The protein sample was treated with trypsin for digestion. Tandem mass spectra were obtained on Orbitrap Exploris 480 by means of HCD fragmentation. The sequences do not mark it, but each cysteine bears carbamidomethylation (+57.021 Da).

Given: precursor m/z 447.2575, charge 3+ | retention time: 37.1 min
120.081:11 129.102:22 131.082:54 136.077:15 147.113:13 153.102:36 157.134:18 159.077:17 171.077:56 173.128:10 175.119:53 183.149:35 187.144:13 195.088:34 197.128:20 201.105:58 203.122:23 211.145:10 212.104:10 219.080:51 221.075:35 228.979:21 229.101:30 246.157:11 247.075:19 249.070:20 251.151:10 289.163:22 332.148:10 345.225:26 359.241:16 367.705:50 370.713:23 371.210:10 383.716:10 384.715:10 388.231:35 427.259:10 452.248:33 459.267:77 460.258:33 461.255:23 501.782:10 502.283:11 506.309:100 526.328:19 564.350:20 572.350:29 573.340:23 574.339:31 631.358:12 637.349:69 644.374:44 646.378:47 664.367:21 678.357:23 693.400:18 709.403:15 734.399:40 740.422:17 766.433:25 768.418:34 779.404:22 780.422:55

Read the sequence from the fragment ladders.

Given a precursor m/z of 447.2575 and a charge of 3+, the neutral mass equals 1338.751 Da.

y ladder from the C-terminus, baseline water + proton = 19.018:
y1 175.119: +156.101 = R
y? 289.163: +114.044 = maybe N, or G + G
y? 388.231: +99.068 = V
y? 459.267: +71.036 = A
y? 572.350: +113.083 = L/I
y? 709.403: +137.053 = H
y? 766.433: +57.030 = G
The gap from the last y ion to the whole peptide (MH+) is 573.32, which corresponds to a stretch that the mass alone does not identify

b ladder (N-terminus first), start = proton (1.007):
b? 574.339: +573.332 = a stretch that the mass alone does not identify
b? 631.358: +57.019 = G
b? 768.418: +137.060 = H

These steps get as far as <573.332>GHLAV<114.044>R, leaving the gaps open. Each L may be isoleucine.

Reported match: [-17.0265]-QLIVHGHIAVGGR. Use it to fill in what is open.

573.332 = [-17.0265]-QLIVH (calculated 573.327)
114.044 = GG (calculated 114.043)
Its calculated mass is 1338.752 Da, and the precursor gives 1338.751.

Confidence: 0.99
Interpreted peaks: y1 at 175.119, a2 at 197.128, y3 at 289.163, int(HGH) at 332.148, y4-NH3 at 371.210, y8^2 at 383.716, b7^2 at 384.715, y4 at 388.231, y9^2 at 452.248, y5 at 459.267, y10^2 at 501.782, y10^2+i at 502.283, y6 at 572.350, b5 at 574.339, b6 at 631.358, y7 at 709.403, a7 at 740.422, y8 at 766.433, b7 at 768.418